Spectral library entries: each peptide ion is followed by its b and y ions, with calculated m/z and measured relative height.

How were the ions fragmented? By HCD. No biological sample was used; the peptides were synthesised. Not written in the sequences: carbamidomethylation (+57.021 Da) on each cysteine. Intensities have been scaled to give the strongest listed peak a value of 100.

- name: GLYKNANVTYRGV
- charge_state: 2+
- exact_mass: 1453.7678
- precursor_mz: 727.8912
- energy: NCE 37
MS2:
171.11 7 "b(2)"
331.21 6 "y(3)"
334.18 4 "b(3)"
462.27 1 "b(4)"
494.27 10 "y(4)"
561.31 12 "y(10)^2"
576.31 5 "b(5)"
595.32 24 "y(5)"
642.84 3 "y(11)^2"
647.35 2 "b(6)"
694.39 15 "y(6)"
808.43 30 "y(7)"
879.47 49 "y(8)"
993.51 100 "y(9)"
1121.61 26 "y(10)"
1284.67 9 "y(11)"

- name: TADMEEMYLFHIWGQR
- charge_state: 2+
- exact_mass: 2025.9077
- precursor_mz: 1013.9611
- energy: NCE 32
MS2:
173.09 16 "b(2)"
175.12 17 "y(1)"
288.12 77 "b(3)"
360.20 46 "y(3)"
419.16 14 "b(4)"
546.28 79 "y(4)"
548.20 12 "b(5)"
659.36 54 "y(5)"
675.84 5 "y(10)^2"
677.24 25 "b(6)"
796.42 95 "y(6)"
808.29 15 "b(7)"
870.41 17 "y(13)^2"
927.92 14 "y(14)^2"
943.49 100 "y(7)"
971.35 18 "b(8)"
1056.57 88 "y(8)"
1084.43 5 "b(9)"
1219.64 100 "y(9)"
1350.68 59 "y(10)"
1368.56 12 "b(11)"
1479.72 41 "y(11)"
1481.64 12 "b(12)"
1608.76 16 "y(12)"

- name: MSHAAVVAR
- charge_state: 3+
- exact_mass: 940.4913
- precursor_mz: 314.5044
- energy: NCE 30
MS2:
173.12 4 "y(3)^2"
175.12 84 "y(1)"
214.09 2 "b(4)^2"
246.16 83 "y(2)"
345.22 100 "y(3)"
356.14 27 "b(3)"
362.22 14 "y(7)^2"
405.73 5 "y(8)^2"
427.18 27 "b(4)"
444.29 28 "y(4)"
498.21 22 "b(5)"
515.33 37 "y(5)"
586.37 81 "y(6)"
597.28 4 "b(6)"

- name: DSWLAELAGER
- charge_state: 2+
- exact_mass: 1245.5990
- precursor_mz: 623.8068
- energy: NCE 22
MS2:
175.12 3 "y(1)"
203.07 3 "b(2)"
304.16 3 "y(2)"
361.18 30 "y(3)"
389.15 45 "b(3)"
432.22 27 "y(4)"
502.23 28 "b(4)"
522.78 27 "y(9)^2"
545.30 21 "y(5)"
573.27 15 "b(5)"
674.35 43 "y(6)"
702.31 10 "b(6)"
745.38 100 "y(7)"
815.39 7 "b(7)"
858.47 43 "y(8)"
886.43 7 "b(8)"
1044.55 3 "y(9)"

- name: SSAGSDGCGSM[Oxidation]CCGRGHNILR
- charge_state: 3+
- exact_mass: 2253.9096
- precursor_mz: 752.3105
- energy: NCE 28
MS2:
175.07 17 "b(2)"
175.12 5 "y(1)"
246.11 4 "b(3)"
303.13 8 "b(4)"
390.16 5 "b(5)"
461.77 2 "y(8)^2"
505.19 5 "b(6)"
541.79 3 "y(9)^2"
621.80 5 "y(10)^2"
695.32 7 "y(11)^2"
738.83 13 "y(12)^2"
767.35 52 "y(13)^2"
847.36 28 "y(14)^2"
875.87 94 "y(15)^2"
933.38 62 "y(16)^2"
976.90 49 "y(17)^2"
1005.41 100 "y(18)^2"
1040.93 41 "y(19)^2"
1084.45 4 "y(20)^2"

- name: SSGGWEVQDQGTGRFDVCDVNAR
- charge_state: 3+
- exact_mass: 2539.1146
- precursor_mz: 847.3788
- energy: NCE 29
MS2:
175.07 8 "b(2)"
175.12 7 "y(1)"
289.11 8 "b(4)"
459.27 21 "y(4)"
475.19 12 "b(5)"
604.24 11 "b(6)"
654.81 11 "y(11)^2"
703.30 7 "b(7)"
705.33 7 "y(12)^2"
733.84 28 "y(13)^2"
797.87 44 "y(14)^2"
833.39 16 "y(7)"
855.39 63 "y(15)^2"
919.42 100 "y(16)^2"
948.42 5 "y(8)"
968.95 96 "y(17)^2"
1033.47 95 "y(18)^2"
1095.49 5 "y(9)"
1126.51 18 "y(19)^2"
1155.02 9 "y(20)^2"

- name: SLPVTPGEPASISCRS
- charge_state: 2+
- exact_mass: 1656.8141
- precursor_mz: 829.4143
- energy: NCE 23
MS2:
201.12 2 "b(2)"
298.18 24 "b(3)"
397.24 5 "b(4)"
498.29 12 "b(5)"
509.21 3 "y(4)"
580.77 10 "y(11)^2"
622.30 1 "y(5)"
631.30 13 "y(12)^2"
729.36 100 "y(14)^2"
781.41 3 "b(8)"
877.42 10 "y(8)"
1063.48 1 "y(10)"
1160.54 34 "y(11)"
1261.58 7 "y(12)"
1457.71 2 "y(14)"

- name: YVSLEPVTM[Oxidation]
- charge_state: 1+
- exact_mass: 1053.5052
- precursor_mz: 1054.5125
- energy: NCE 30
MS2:
166.05 4 "y(1)"
263.14 7 "b(2)"
267.10 53 "y(2)"
350.17 4 "b(3)"
366.17 4 "y(3)"
463.22 100 "y(4)"
592.30 5 "b(5)"

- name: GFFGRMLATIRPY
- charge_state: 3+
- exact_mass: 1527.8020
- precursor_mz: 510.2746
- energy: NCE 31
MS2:
182.08 1 "y(1)"
205.10 6 "b(2)"
279.13 3 "y(2)"
325.19 1 "y(5)^2"
435.24 4 "y(3)"
548.32 6 "y(4)"
565.29 1 "b(5)"
589.33 28 "y(10)^2"
649.37 13 "y(5)"
662.86 100 "y(11)^2"
696.33 2 "b(6)"
720.40 10 "y(6)"
809.41 2 "b(7)"
833.49 1 "y(7)"
880.45 1 "b(8)"